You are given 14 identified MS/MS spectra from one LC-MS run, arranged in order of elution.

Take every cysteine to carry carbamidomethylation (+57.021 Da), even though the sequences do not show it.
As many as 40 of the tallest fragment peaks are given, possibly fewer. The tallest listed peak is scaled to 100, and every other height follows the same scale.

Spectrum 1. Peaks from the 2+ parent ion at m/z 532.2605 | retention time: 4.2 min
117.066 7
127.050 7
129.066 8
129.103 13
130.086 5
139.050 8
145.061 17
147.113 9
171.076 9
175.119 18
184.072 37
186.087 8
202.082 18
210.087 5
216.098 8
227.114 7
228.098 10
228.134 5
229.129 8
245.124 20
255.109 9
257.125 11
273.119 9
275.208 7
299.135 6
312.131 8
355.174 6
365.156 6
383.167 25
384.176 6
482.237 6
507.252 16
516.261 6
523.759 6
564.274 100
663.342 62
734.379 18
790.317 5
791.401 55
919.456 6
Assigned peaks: y1 +R = 175.119, y5 = 507.252, y6 +G = 564.274, y7 +V = 663.342, y8 +A = 734.379, y9 +G = 791.401, y11 +GA = 919.456, b2 +GS = 145.061, b3 +G = 202.082, b4 +A = 273.119, y2-NH3 = 245.124, b2-H2O = 127.050, b3-H2O = 184.072, b4-H2O = 255.109, b5-H2O = 312.131, b6-H2O = 383.167, b7-H2O = 482.237, a2 = 117.066, internal GA = 129.066, internal GAG = 186.087, internal SGA = 216.098, internal GAV = 228.134, internal GAGA = 257.125
Assignment: GSGAGAVGGTSSR
Conf.: near certain, 99%
Calculated monoisotopic mass: 1062.5054 Da; Mass error: +1.0 ppm; Explained intensity: 80%; Bond coverage: 8 of 12; Observed mass: 1062.506 Da

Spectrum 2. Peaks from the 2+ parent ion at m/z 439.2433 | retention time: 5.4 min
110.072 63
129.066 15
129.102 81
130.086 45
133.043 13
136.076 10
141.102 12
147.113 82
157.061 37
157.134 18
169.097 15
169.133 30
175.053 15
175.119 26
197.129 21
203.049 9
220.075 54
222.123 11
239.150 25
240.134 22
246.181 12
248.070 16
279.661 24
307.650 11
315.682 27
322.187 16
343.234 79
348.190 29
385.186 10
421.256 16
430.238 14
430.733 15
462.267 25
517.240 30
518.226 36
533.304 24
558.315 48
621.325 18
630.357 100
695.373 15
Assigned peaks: y1 +K = 147.113, y2 +V = 246.181, y3 +P = 343.234, y5 +YD = 621.325, y1-H2O = 129.102, y1-NH3 = 130.086, b2-H2O = 239.150, b2-NH3 = 240.134, b4-H2O = 517.240, b4-NH3 = 518.226, b5-H2O^2+ = 307.650, p-H2O^2+ = 430.238, p-NH3^2+ = 430.733, Y immonium = 136.076
Assignment: QKYDPVK
Conf.: near certain, 98%
Calculated monoisotopic mass: 876.4705 Da; Mass error: +1.7 ppm; Explained intensity: 41%; Bond coverage: 4 of 6; Observed mass: 876.472 Da

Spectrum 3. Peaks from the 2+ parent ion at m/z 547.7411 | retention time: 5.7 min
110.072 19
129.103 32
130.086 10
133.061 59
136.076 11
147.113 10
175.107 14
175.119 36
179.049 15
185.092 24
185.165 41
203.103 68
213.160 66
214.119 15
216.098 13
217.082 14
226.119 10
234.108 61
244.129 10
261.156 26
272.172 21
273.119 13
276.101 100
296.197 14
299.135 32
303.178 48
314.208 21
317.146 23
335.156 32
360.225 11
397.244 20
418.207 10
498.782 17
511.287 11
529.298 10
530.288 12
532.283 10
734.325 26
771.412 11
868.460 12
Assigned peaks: y1 +R = 175.119, y2 +Q = 303.178, y3 +D = 418.207, y6 +GCV = 734.325, b2 +VN = 214.119
Assignment: VNM[Oxidation]GCVDQR
Conf.: very likely, 90%
Calculated monoisotopic mass: 1093.4645 Da; Mass error: +2.9 ppm; Explained intensity: 13%; Bond coverage: 5 of 8; Observed mass: 1093.468 Da

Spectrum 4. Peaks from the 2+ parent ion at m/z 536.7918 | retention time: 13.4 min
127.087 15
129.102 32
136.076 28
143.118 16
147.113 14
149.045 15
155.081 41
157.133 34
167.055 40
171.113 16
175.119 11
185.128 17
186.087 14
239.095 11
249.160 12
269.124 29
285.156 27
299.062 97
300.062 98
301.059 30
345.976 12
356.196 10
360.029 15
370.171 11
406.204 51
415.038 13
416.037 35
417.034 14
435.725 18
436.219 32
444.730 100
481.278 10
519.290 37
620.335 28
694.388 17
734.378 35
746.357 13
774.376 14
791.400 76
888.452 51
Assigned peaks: y1 +R = 175.119, y4 +SSG = 406.204, y5 +L = 519.290, y6 +T = 620.335, y7 +N = 734.378, y8 +G = 791.400, y9 +P = 888.452, y9^2+ = 444.730, b2 +LA = 185.128, y8-NH3 = 774.376, y9-H2O^2+ = 435.725, b5-NH3 = 436.219, a2 = 157.133, internal PG-CO = 127.087, internal PG = 155.081, internal PGN = 269.124, internal PGNT = 370.171
Assignment: LAPGNTLSSGR
Conf.: near certain, 99%
Calculated monoisotopic mass: 1071.5673 Da; Mass error: +1.7 ppm; Explained intensity: 50%; Bond coverage: 7 of 10; Observed mass: 1071.569 Da

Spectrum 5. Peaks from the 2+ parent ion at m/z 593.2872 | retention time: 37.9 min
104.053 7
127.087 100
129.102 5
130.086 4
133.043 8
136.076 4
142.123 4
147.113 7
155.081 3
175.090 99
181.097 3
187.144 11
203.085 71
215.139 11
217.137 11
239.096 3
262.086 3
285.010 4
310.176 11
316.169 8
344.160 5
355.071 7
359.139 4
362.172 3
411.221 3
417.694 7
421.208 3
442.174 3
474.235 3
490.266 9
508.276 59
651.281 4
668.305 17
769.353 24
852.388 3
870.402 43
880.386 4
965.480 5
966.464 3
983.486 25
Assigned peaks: y1 +K = 147.113, y2 +Y = 310.176, y3 +T = 411.221, y4 +P = 508.276, y5 +C = 668.305, y6 +T = 769.353, y7 +T = 870.402, y8 +L = 983.486, b2 +AM = 203.085, b3 +L = 316.169, y1-H2O = 129.102, y1-NH3 = 130.086, y4-H2O = 490.266, y5-NH3 = 651.281, y7-H2O = 852.388, y8-H2O = 965.480, y8-NH3 = 966.464, a2 = 175.090, internal LT-CO = 187.144, internal LT = 215.139, internal TC = 262.086, internal PTY-H2O = 344.160, internal TCP = 359.139, internal PTY = 362.172, M immonium = 104.053, C(cam) immonium = 133.043, Y immonium = 136.076
Assignment: AMLTTCPTYK
Conf.: near certain, 99%
Calculated monoisotopic mass: 1184.5570 Da; Mass error: +2.4 ppm; Explained intensity: 75%; Bond coverage: 8 of 9; Observed mass: 1184.560 Da

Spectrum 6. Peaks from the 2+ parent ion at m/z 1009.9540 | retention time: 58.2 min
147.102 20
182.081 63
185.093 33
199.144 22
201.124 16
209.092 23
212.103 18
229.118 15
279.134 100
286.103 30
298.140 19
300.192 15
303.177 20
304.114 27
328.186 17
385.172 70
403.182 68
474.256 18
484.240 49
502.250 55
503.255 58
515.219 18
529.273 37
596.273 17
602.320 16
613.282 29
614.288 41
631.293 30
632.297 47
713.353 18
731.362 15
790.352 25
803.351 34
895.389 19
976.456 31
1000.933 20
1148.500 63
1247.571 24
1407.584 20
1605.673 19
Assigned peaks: y3 +GAR = 303.177, y5 +PE = 529.273, y7 +TC = 790.352, y9 +SV = 976.456, y11 +GD = 1148.500, y12 +V = 1247.571, y13 +C = 1407.584, y15^2+ +PT = 803.351, y17^2+ +PS = 895.389, b2-H2O = 212.103, p-H2O^2+ = 1000.933, internal DSVT = 403.182
Assignment: QTPSPTCVGDSVTCPEGAR
Conf.: near certain, 99%
Calculated monoisotopic mass: 2017.8833 Da; Mass error: +5.0 ppm; Explained intensity: 30%; Bond coverage: 9 of 18; Observed mass: 2017.893 Da

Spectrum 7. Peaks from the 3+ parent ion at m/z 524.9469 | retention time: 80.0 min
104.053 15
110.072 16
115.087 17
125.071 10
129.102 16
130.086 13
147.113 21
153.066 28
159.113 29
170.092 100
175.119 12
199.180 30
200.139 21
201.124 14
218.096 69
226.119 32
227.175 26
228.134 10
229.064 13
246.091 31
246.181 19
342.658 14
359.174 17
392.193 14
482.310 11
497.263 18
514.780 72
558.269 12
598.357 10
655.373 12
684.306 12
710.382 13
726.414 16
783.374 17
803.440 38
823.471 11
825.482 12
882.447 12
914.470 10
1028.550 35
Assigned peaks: y1 +K = 147.113, y2 +V = 246.181, y4 +HV = 482.310, y7 +GTY = 803.440, y9 +PQ = 1028.550, y9^2+ = 514.780, b2 +NM = 246.091, b3 +L = 359.174, y1-H2O = 129.102, y1-NH3 = 130.086, y8-NH3 = 914.470, y12-H2O^2+ = 655.373, b2-NH3 = 229.064, a2 = 218.096, internal LS = 201.124, internal PQ = 226.119, internal PQGTYH = 684.306, M immonium = 104.053, H immonium = 110.072
Assignment: NMLSVPQGTYHVVK
Conf.: near certain, 99%
Calculated monoisotopic mass: 1571.8130 Da; Mass error: +3.7 ppm; Explained intensity: 52%; Bond coverage: 7 of 13; Observed mass: 1571.819 Da

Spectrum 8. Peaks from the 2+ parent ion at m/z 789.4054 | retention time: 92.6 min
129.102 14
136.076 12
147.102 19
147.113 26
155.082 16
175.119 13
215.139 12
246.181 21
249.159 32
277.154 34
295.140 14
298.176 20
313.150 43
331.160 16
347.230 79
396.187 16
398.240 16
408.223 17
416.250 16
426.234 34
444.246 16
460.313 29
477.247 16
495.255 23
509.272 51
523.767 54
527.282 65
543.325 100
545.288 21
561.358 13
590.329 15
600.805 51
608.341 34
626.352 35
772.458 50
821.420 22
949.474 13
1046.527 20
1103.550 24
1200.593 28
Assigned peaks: y1 +R = 175.119, y5 = 543.325, y7 +YD = 821.420, y9 +GA = 949.474, y10 +P = 1046.527, y10^2+ = 523.767, y11 +G = 1103.550, y12 +P = 1200.593, y12^2+ = 600.805, b2 +LY = 277.154, a2 = 249.159, Y immonium = 136.076
Assignment: LYTPGPGAYDPVATR
Conf.: near certain, 99%
Calculated monoisotopic mass: 1576.7886 Da; Mass error: +4.9 ppm; Explained intensity: 35%; Bond coverage: 8 of 14; Observed mass: 1576.796 Da

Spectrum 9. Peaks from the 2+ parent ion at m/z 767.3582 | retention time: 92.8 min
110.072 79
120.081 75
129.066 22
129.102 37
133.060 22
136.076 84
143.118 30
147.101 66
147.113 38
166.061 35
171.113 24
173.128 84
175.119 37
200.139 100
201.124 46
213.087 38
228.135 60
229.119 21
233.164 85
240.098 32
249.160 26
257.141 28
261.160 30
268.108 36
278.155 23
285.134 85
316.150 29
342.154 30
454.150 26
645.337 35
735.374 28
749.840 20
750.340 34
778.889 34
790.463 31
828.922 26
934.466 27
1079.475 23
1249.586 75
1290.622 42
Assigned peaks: y1 +R = 175.119, y8 = 1079.475, y10 +GL = 1249.586, b2 +FH = 285.134, b3 +G = 342.154, a2 = 257.141, H immonium = 110.072, F immonium = 120.081
Assignment: FHGLCFELSHMR
Conf.: very likely, 90%
Calculated monoisotopic mass: 1532.7017 Da; Mass error: +0.1 ppm; Explained intensity: 25%; Bond coverage: 4 of 11; Observed mass: 1532.702 Da

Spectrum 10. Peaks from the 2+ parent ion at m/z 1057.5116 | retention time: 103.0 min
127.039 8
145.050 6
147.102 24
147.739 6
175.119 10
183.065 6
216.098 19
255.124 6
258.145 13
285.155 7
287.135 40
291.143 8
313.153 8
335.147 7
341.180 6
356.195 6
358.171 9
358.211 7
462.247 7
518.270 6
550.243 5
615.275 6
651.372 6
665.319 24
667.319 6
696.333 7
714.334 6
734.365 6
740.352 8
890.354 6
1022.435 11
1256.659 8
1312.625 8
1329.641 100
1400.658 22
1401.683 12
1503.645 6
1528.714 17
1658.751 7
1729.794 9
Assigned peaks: y1 +R = 175.119, y2 +C = 335.147, y4 +SQ = 550.243, y6 +LA = 734.365, y8 +CQ = 1022.435, y11 +PPL = 1329.641, y11^2+ = 665.319, y12 +A = 1400.658, y14 +GA = 1528.714, b2 +TN = 216.098, b3 +A = 287.135, b8 = 714.334, y11-NH3 = 1312.625, b8-H2O = 696.333, internal NAV = 285.155
Assignment: TNAVAEGAAPPLCQLASQCR
Conf.: near certain, 99%
Calculated monoisotopic mass: 2113.0045 Da; Mass error: +2.0 ppm; Explained intensity: 59%; Bond coverage: 10 of 19; Observed mass: 2113.009 Da

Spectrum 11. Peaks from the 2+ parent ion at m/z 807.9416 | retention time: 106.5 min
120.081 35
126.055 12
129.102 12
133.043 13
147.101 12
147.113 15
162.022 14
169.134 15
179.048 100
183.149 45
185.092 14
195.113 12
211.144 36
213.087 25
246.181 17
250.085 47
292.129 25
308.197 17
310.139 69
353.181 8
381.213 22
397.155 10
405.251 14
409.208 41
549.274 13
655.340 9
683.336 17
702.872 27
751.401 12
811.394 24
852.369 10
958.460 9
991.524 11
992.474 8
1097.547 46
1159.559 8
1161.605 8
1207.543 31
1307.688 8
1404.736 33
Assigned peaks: y1 +K = 147.113, y2 +V = 246.181, y10 = 1097.547, y10^2+ = 549.274, y12 +PI = 1307.688, y13 +P = 1404.736, y13^2+ = 702.872, y14^2+ +P = 751.401, b2 +LP = 211.144, b3 +P = 308.197, b4 +P = 405.251, y1-H2O = 129.102, a2 = 183.149
Assignment: LPPPIPPGQLDEDVK
Conf.: near certain, 99%
Calculated monoisotopic mass: 1613.8665 Da; Mass error: +1.3 ppm; Explained intensity: 32%; Bond coverage: 7 of 14; Observed mass: 1613.869 Da

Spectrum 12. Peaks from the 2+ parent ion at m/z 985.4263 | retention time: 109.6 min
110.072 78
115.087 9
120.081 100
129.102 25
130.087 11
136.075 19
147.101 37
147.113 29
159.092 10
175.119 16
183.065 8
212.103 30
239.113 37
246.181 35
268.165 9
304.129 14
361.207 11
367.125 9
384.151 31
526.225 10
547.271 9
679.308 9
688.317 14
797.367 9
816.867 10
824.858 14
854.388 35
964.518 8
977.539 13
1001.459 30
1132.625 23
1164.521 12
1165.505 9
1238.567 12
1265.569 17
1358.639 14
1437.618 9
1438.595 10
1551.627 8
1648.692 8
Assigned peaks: y1 +K = 147.113, y2 +V = 246.181, y3 +D = 361.207, y5 +AD = 547.271, y7 +SY = 797.367, y8 +G = 854.388, y9 +F = 1001.459, y10 +Y = 1164.521, y11 +T = 1265.569, y13 +GD = 1437.618, y15^2+ +PN = 824.858, y1-H2O = 129.102, y1-NH3 = 130.087, b3-H2O = 304.129, internal PN = 212.103, internal PNGD = 384.151, F immonium = 120.081, Y immonium = 136.075
Assignment: SSFPNGDTYFGSYADDVK
Conf.: near certain, 99%
Calculated monoisotopic mass: 1968.8378 Da; Mass error: +0.1 ppm; Explained intensity: 55%; Bond coverage: 11 of 17; Observed mass: 1968.838 Da

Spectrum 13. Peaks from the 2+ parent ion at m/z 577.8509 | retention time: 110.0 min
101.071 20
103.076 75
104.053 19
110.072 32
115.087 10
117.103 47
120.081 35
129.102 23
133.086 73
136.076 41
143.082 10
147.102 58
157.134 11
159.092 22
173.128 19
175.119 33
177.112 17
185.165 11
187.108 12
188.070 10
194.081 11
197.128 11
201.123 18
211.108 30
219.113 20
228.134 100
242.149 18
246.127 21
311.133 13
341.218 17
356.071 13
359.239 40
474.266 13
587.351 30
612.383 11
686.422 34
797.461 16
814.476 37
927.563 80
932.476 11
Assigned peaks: y1 +R = 175.119, y3 +LA = 359.239, y4 +D = 474.266, y5 +L = 587.351, y6 +V = 686.422, y7 +Q = 814.476, y8 +L = 927.563, b2 +VQ = 228.134, b3 +L = 341.218, y7-NH3 = 797.461, b2-NH3 = 211.108, Q immonium = 101.071
Assignment: VQLQVLDLAR
Conf.: near certain, 99%
Calculated monoisotopic mass: 1153.6819 Da; Mass error: +4.6 ppm; Explained intensity: 40%; Bond coverage: 7 of 9; Observed mass: 1153.687 Da

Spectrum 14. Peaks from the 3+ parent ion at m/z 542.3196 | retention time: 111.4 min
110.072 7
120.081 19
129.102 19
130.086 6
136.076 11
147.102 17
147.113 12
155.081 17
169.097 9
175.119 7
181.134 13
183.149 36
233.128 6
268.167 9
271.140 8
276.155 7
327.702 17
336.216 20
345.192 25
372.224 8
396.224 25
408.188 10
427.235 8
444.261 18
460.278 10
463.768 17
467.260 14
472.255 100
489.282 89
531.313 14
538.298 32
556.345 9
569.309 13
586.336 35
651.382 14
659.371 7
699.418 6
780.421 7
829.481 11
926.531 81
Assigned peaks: y1 +K = 147.113, y2 +E = 276.155, y4 +AI = 460.278, y5 +A = 531.313, y6 +Q = 659.371, y8 +GL = 829.481, y9 +P = 926.531, y9^2+ = 463.768, b4 = 489.282, b5 +P = 586.336, b6 +I = 699.418, y1-H2O = 129.102, y1-NH3 = 130.086, b4-NH3 = 472.255, b5-NH3 = 569.309, internal PG = 155.081, internal IPG = 268.167, internal QAA = 271.140, internal PGLQ = 396.224, internal PGLQA = 467.260, internal PGLQAA = 538.298, F immonium = 120.081
Assignment: KVFNPIPGLQAAIEK
Conf.: near certain, 99%
Calculated monoisotopic mass: 1623.9348 Da; Mass error: +1.3 ppm; Explained intensity: 69%; Bond coverage: 9 of 14; Observed mass: 1623.937 Da

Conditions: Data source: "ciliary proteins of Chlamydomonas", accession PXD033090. Biological source: Chlamydomonas reinhardtii. The protease used was trypsin. Mass spectrometer: Q Exactive HF. Fragmentation method: HCD.